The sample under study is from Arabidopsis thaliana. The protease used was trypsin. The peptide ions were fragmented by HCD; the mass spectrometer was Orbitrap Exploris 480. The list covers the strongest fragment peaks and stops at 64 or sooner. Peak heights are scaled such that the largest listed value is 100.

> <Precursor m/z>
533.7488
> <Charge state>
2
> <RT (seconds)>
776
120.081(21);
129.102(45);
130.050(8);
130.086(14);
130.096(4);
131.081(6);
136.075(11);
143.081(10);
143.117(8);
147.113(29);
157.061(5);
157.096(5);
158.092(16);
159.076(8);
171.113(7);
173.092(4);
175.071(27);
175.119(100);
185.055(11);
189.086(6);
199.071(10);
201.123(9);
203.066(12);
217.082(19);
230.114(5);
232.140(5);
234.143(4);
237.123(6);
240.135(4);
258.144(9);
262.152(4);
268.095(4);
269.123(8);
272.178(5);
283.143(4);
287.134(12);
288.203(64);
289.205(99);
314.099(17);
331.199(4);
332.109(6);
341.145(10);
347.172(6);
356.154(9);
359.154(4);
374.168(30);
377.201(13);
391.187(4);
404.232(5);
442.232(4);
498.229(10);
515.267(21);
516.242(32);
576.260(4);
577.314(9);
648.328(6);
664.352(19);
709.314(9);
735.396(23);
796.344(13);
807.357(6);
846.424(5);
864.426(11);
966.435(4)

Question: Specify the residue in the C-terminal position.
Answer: The residue is lysine (K).

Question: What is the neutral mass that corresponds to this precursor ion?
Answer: 1065.483 Da, found by subtracting 1.00728 from the m/z and multiplying the difference by 2.

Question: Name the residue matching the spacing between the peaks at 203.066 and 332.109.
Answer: The difference is 129.043, which corresponds to glutamate (E), residue mass 129.043.

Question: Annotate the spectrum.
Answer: 129.102 y1-H2O, 147.113 y1, 175.071 a2, 735.396 y7, 664.352 y6, 314.099 b3-H2O, 130.086 y1-NH3, 377.201 y3, 203.066 b2, 185.055 b2-H2O, 864.426 y8, 258.144 y2-H2O, 577.314 y5, 332.109 b3, 846.424 y8-H2O

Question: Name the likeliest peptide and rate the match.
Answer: DSEASSLTEK (confidence 99%)